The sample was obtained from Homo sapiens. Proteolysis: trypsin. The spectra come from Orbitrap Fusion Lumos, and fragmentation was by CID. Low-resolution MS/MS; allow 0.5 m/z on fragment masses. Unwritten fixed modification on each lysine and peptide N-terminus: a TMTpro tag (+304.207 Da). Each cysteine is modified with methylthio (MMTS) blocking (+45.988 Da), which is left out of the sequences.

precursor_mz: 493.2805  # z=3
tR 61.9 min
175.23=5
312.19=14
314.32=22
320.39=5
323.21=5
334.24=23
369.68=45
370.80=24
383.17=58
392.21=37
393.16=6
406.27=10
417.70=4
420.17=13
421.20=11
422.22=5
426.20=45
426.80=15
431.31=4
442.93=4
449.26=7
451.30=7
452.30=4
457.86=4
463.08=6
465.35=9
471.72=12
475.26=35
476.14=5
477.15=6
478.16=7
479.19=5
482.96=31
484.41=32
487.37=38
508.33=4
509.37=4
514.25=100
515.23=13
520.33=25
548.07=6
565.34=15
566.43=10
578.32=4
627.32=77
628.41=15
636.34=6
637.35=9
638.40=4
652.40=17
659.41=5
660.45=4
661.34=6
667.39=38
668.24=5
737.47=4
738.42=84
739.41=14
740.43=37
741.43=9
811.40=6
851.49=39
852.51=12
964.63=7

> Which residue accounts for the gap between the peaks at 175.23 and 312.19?
The spacing comes out at 136.96. That corresponds to histidine (H), residue mass 137.06.

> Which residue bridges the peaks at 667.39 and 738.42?
The gap amounts to 71.03; the matching residue is alanine (A) at residue mass 71.04.

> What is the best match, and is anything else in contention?
TNFAILMAHR
Conf.: firm, 99%
Other contenders: none

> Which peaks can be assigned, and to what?
175.23 y1, 312.19 y2, 314.32 y5 2+, 334.24 b3 2+, 383.17 y3, 406.27 b1 or y7 2+, 426.20 b5 2+, 482.96 b6 2+, 487.37 parent-H2O 3+, 514.25 y4, 515.23 y4 iso1, 520.33 b2, 627.32 y5, 628.41 y5 iso1, 652.40 b9 2+, 667.39 b3, 668.24 b3 iso1, 738.42 b4, 739.41 b4 iso1, 740.43 y6, 741.43 y6 iso1, 811.40 y7, 851.49 b5, 852.51 b5 iso1, 964.63 b6

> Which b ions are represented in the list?
b2, b3, b4, b5, b6 and b9.

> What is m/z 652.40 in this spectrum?
The signal at m/z 652.40 is annotated b9 2+: the first 9 residues (TNFAILMAH), charge 2+.

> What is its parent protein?
Adhesion G protein-coupled receptor L2 (ADGRL2, O95490), residues 825 to 834.